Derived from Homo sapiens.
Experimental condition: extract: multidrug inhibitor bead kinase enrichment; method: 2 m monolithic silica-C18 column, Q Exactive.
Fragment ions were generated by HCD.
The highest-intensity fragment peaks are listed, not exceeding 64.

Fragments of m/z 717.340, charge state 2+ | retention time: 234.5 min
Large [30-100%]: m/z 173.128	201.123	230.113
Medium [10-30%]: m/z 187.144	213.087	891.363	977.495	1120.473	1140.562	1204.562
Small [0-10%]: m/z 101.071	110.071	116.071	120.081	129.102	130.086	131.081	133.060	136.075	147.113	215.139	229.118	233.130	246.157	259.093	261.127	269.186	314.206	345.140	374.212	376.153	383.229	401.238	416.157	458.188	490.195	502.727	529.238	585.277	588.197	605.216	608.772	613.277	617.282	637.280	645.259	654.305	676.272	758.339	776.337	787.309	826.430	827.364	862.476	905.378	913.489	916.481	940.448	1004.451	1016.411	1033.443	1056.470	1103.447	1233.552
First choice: SLLSQM[Oxidation]LHYDPN - secure, 99%
Modified residues: oxidation on M6
Elemental formula: C62H96N16O21S
Share of listed intensity explained: 71%
Bond coverage: 9 of 11
Neutral mass: 1432.665 Da
Explained peaks: imm(Q) = 101.07; imm(H) = 110.07; y1 = 133.06; imm(Y) = 136.08; a2 = 173.13; b2 = 201.12; y2-NH3 = 213.09; y2 = 230.11; int M[Oxidation]L-CO = 233.13; int M[Oxidation]L = 261.13; b3 = 314.21; y3 = 345.14; int YDP = 376.15; b4-H2O = 383.23; b4 = 401.24; int HYD = 416.16; y4-H2O = 490.20; int LHYD = 529.24; y10-CH4SO^2+ = 585.28; y10-NH3^2+ = 608.77; y10^2+ = 617.28; y5 = 645.26; y6 = 758.34; b8-CH4SO = 862.48; y7 = 905.38; y8-NH3 = 1016.41; y8 = 1033.44; y9-CH4SO = 1056.47; y9-NH3 = 1103.45; y9 = 1120.47; b10-CH4SO = 1140.56; b10 = 1204.56; y10 = 1233.55